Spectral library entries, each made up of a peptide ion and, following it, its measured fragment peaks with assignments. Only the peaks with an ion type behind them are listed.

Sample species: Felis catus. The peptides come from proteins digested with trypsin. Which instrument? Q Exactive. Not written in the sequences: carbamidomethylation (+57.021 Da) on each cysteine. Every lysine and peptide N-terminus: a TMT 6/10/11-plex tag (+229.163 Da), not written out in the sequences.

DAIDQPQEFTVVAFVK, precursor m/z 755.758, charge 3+
102.055 16 Imm-E
120.081 100 Imm-F
226.119 43 internal-QP
229.119 16 internal-ID
230.170 90 cleaved tag
355.162 27 internal-PQE
376.276 88 y1
416.231 7 b2
475.343 40 y2
529.317 25 b3
622.413 30 y3
644.341 30 b4
693.452 26 y4
744.410 8 a5
772.405 86 b5
792.525 25 y5
997.513 8 b7
Estimated probability: 99%

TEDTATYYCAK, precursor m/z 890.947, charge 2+
136.076 16 Imm-Y
230.170 100 cleaved tag
303.224 7 a1
331.219 22 b1
376.276 40 y1
432.269 7 a2
447.313 20 y2
460.261 23 b2
575.289 68 b3
607.342 27 y3
676.338 19 b4
719.380 4 a5
747.372 17 b5
770.410 31 y4
820.424 8 a6
830.414 13 b6-18
848.422 23 b6
881.944 14 prec-18^2
933.474 14 y5
983.485 8 a7
993.477 10 b7-18
1011.483 17 b7
1034.518 11 y6
1105.548 12 y7
1174.547 10 b8
1206.612 20 y8
1321.627 8 y9
1334.575 8 b9
Estimated probability: 99%